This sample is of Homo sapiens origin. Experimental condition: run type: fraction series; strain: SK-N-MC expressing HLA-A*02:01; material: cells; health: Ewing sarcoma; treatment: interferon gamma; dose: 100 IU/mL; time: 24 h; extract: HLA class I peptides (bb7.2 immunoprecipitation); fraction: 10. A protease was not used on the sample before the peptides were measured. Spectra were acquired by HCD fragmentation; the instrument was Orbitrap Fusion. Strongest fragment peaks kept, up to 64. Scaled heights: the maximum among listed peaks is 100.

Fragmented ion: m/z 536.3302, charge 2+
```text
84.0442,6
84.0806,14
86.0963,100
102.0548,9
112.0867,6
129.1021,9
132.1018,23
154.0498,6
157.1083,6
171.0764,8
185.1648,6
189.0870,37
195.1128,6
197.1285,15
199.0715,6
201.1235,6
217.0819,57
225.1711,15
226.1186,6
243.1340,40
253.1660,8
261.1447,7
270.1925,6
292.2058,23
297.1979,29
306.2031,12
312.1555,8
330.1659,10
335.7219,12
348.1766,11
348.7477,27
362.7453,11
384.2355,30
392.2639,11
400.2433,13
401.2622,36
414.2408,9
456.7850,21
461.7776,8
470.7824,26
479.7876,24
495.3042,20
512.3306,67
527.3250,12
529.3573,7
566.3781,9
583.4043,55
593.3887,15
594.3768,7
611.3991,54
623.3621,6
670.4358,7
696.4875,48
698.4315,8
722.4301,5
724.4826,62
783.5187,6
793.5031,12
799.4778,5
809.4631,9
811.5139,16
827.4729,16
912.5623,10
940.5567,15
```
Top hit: RLNKVISEL - confident, 99%
Chemical formula: C47H86N14O14
Calculated monoisotopic mass: 1070.6448 Da
Explained intensity: 72%
Organism: Homo sapiens
Measured neutral mass: 1070.646 Da
Order taken from the database: R1-L2
Assigned peaks: 86.0963 immonium L/I, 512.3306 b4, 724.4826 b6, 217.0819 internal SE, 583.4043 a5, 611.3991 b5, 696.4875 a6, 243.1340 y2-H2O, 189.0870 internal SE-CO, 384.2355 b3, 297.1979 b5-H2O^2, 470.7824 b8^2, 132.1018 y1, 495.3042 b4-NH3, 811.5139 b7, 593.3887 b5-H2O, 940.5567 b8, 84.0806 immonium K-NH3, 306.2031 b5^2, 527.3250 prec-H2O^2, 793.5031 b7-H2O, 348.1766 y3, 362.7453 b6^2, 912.5623 a8, 330.1659 y3-H2O, 102.0548 immonium E, 461.7776 b8-H2O^2, 253.1660 b2-NH3, 594.3768 b5-NH3, 261.1447 y2, 112.0867 immonium R-NH3, 199.0715 internal SE-H2O, 270.1925 b2, 783.5187 a7, 84.0442 immonium E-H2O, 201.1235 internal IS